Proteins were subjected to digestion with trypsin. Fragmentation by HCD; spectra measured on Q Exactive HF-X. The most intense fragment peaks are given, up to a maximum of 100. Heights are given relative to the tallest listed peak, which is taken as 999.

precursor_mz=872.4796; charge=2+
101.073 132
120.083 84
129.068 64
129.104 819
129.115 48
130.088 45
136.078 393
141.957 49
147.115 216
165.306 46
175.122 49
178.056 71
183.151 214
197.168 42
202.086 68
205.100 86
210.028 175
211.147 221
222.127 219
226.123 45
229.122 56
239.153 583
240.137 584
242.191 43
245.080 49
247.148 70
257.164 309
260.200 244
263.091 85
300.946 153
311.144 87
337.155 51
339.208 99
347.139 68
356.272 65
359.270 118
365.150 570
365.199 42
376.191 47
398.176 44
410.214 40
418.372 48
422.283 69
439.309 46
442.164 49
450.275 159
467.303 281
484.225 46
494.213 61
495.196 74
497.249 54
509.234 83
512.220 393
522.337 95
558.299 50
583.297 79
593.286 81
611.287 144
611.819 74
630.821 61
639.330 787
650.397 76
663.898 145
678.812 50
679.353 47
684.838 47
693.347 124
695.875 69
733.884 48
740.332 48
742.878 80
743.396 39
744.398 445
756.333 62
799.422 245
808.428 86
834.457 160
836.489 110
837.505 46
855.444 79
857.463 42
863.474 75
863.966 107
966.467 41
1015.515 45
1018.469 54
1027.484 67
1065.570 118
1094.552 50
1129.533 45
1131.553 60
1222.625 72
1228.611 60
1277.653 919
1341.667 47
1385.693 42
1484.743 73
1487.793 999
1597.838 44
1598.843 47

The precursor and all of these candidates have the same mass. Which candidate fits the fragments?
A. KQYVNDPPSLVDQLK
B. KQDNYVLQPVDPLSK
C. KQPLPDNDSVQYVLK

Chosen: C (KQPLPDNDSVQYVLK). Matched b and y fragment ions: 10 for A, 7 for B and 24 for C.

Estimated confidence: almost certain, 99%
Assigned peaks: [(147.115, "y1 +K"), (260.200, "y2 +L"), (359.270, "y3 +V"), (522.337, "y4 +Y"), (650.397, "y5 +Q"), (836.489, "y7 +SV"), (1065.570, "y9 +ND"), (1277.653, "y11 +PD"), (639.330, "y11 2+"), (695.875, "y12 2+ +L"), (1487.793, "y13 +P"), (744.398, "y13 2+"), (808.428, "y14 2+ +Q"), (257.164, "b2 +KQ"), (467.303, "b4 +PL"), (1094.552, "b10"), (1222.625, "b11 +Q"), (611.819, "b11 2+"), (1385.693, "b12 +Y"), (693.347, "b12 2+"), (1484.743, "b13 +V"), (742.878, "b13 2+"), (1597.838, "b14 +L"), (799.422, "b14 2+"), (129.104, "y1-H2O"), (130.088, "y1-NH3"), (242.191, "y2-H2O"), (630.821, "y11-NH3 2+"), (1598.843, "y14-NH3"), (239.153, "b2-H2O"), (240.137, "b2-NH3"), (450.275, "b4-NH3"), (684.838, "b12-NH3 2+"), (733.884, "b13-H2O 2+"), (439.309, "a4"), (863.474, "precursor-H2O 2+"), (863.966, "precursor-NH3 2+"), (183.151, "internal PL-CO"), (211.147, "internal PL"), (226.123, "internal QP"), (339.208, "internal QPL"), (442.164, "internal PDND"), (101.073, "imm(Q)"), (136.078, "imm(Y)")]